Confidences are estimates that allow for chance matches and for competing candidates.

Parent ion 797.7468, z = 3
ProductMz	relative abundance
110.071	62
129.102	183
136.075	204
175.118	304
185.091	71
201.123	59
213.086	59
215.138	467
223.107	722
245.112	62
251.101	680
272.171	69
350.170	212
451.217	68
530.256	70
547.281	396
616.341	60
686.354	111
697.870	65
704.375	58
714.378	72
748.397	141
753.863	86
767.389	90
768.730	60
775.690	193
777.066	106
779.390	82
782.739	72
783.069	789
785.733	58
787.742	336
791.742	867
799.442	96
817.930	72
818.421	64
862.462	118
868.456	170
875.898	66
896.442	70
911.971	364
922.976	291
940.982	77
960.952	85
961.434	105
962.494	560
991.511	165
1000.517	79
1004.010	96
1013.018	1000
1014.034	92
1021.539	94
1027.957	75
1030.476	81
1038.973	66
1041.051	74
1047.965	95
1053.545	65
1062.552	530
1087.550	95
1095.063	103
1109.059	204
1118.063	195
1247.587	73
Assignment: SYVTTSTRTYSLGSALRPSTSR
ID confidence: 90%
Monoisotopic mass: 2390.2190 Da
Mass error: -0.2 ppm
Share of listed intensity explained: 63%
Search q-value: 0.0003
Ions assigned: 1013.018: y19-NH3^2+; 791.742: prec-H2O^3+; 223.107: a2; 251.101: b2; 962.494: b18-H2O^2+; 1062.552: y20-NH3^2+; 547.281: y5; 911.971: y17-NH3^2+; 175.118: y1; 922.976: b17^2+; 350.170: b3; 136.075: imm Y; 1109.059: b21^2+; 868.456: y16-NH3^2+; 748.397: y14^2+; 686.354: y6-NH3; 799.442: y7-NH3; 1021.539: y19^2+; 1247.587: b11; 817.930: y15-NH3^2+; 714.378: y20^3+; 185.091: internal-PS; 530.256: y5-NH3; 896.442: b8; 451.217: b4; 697.870: y13^2+; 616.341: y12^2+; 768.730: y21^3+; 201.123: internal-VT

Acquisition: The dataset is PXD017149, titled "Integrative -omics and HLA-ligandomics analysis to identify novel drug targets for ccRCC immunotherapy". The sample was prepared from Homo sapiens. Recorded for this sample: material: tumor tissue; clinical group: clear cell renal cell carcinoma; extract: HLA class II peptides (Tü39 and L243 immunoprecipitation). Peptides analyzed as is, no protease digest. The measurements used LTQ Orbitrap as the mass spectrometer and HCD for fragmentation.